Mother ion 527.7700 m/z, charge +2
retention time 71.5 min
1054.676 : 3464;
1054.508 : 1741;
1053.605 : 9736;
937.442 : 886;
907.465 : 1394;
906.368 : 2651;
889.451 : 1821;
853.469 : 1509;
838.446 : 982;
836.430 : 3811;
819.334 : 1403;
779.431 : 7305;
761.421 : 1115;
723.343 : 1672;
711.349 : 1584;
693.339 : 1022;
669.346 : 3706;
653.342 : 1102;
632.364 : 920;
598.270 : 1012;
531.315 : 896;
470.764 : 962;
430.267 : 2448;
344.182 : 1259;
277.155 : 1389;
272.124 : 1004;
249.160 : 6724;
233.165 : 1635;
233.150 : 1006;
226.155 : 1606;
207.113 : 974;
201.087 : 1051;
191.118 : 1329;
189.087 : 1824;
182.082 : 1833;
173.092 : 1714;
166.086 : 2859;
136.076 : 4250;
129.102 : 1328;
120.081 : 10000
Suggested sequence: FAINRDTAF (98%)
Molecular formula: C48H71N13O14
Calculated mass: 1053.5243 Da
Intensity explained: 24%
Backbone bonds with an ion: 4 of 8
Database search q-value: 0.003
Protein match: Rho-related BTB domain-containing protein 3 (RHOBTB3, O94955)
Position in protein: 306-314
Organism: Homo sapiens
Measured neutral mass: 1053.525 Da
Matched peaks:
120.081,imm. F
836.430,y7
166.086,y1
889.451,b8
723.343,y6
907.465,y8
191.118,a2

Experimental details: The biological source of the sample is Homo sapiens. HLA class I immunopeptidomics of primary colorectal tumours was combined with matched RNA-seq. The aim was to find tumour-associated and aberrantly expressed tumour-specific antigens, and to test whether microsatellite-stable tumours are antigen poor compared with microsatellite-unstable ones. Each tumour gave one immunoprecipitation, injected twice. Conditions of this sample: material: primary tumor tissue (colon); clinical group: colorectal signet ring cell carcinoma; extract: HLA class I peptides (W6/32 immunoprecipitation). The peptides went into the measurement without being digested by a protease. For these measurements the instrument was Orbitrap Ascend.